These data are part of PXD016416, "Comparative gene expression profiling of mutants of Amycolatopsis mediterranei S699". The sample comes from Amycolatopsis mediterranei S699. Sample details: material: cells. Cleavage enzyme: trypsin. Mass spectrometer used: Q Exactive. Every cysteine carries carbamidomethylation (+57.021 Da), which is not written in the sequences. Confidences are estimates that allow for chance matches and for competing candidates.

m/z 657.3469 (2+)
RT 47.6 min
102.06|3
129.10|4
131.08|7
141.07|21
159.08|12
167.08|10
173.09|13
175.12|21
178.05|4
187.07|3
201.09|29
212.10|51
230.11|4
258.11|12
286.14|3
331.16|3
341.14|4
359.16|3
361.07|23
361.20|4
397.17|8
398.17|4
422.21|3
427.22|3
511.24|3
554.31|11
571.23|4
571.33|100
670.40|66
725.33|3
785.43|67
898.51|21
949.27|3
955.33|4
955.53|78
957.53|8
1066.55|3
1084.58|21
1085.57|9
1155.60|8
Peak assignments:
* 175.12 = y1
* 361.20 = y2
* 571.33 = y4
* 670.40 = y5
* 785.43 = y6
* 898.51 = y7
* 955.53 = y8
* 1084.58 = y9
* 159.08 = b2
* 230.11 = b3
* 359.16 = b4
* 554.31 = y4-NH3
* 141.07 = b2-H2O
* 212.10 = b3-H2O
* 341.14 = b4-H2O
* 398.17 = b5-H2O
* 131.08 = a2
* 331.16 = a4
* 173.09 = TA internal
* 187.07 = EG internal
* 201.09 = AE internal
* 258.11 = AEG internal
* 286.14 = GLD internal
* 102.06 = E immonium
Putative peptide: GTAEGLDVPLWR, probability 0.99
Calculated monoisotopic mass: 1312.6776 Da; Share of listed intensity explained: 85%; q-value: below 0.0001; Organism: Amycolatopsis mediterranei; Residues the ladder does not order: G1-T2, P9-L10